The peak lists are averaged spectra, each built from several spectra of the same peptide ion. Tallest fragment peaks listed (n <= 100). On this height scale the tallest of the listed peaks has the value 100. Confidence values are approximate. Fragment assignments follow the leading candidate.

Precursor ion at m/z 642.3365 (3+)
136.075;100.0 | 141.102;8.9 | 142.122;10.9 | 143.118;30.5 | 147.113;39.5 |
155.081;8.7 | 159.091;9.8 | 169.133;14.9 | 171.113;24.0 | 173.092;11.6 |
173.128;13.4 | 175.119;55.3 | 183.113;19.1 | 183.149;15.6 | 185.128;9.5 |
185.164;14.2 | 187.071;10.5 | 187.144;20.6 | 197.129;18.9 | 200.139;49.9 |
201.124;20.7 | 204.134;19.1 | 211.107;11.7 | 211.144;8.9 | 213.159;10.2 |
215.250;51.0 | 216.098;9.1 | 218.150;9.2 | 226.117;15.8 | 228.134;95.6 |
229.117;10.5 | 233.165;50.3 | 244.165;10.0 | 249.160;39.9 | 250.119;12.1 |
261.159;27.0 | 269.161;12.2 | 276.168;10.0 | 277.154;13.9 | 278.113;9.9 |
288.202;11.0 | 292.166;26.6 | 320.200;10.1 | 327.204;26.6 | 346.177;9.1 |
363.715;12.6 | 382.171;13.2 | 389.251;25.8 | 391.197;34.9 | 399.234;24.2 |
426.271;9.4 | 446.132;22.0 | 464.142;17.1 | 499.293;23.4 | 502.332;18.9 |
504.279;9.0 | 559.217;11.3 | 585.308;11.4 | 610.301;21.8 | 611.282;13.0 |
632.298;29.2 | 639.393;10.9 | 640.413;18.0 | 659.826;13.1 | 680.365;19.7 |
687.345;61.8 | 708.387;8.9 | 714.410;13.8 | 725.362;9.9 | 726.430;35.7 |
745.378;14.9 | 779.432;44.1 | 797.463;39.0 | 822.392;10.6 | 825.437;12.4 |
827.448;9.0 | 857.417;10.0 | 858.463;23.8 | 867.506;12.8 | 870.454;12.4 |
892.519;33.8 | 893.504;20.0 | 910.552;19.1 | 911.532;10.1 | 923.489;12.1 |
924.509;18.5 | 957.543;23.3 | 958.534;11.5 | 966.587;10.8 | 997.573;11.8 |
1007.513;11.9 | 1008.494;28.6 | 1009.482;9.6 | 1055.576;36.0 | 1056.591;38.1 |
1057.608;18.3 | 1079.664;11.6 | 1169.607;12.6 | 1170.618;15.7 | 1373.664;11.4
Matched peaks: 175.119 -> y1 | 288.202 -> y2 | 389.251 -> y3 | 502.332 -> y4 | 639.393 -> y5 | 320.200 -> y5²⁺ | 726.430 -> y6 | 363.715 -> y6²⁺ | 797.463 -> y7 | 399.234 -> y7²⁺ | 910.552 -> y8 | 997.573 -> y9 | 499.293 -> y9²⁺ | 610.301 -> y11²⁺ | 1373.664 -> y13 | 687.345 -> y13²⁺ | 261.159 -> b2 | 233.165 -> a2 | 226.117 -> internal PGA | 464.142 -> internal PGAC[Trioxidation]S | 136.075 -> imm. Y
Possible sequences: {"LFYKPGAC[Trioxidation]SLASHITLR": 0.99}
Molecular formula: C86H137N23O25S
Calculated mass: 1923.9877 Da
Intensity explained: 29%
Bond coverage: 12 of 16
From protein: Glutathione S-transferase GstA (gstA, P0A9D2)
Location: 3-19

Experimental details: The sample under study is from Escherichia coli. MS2 fragmentation method: HCD.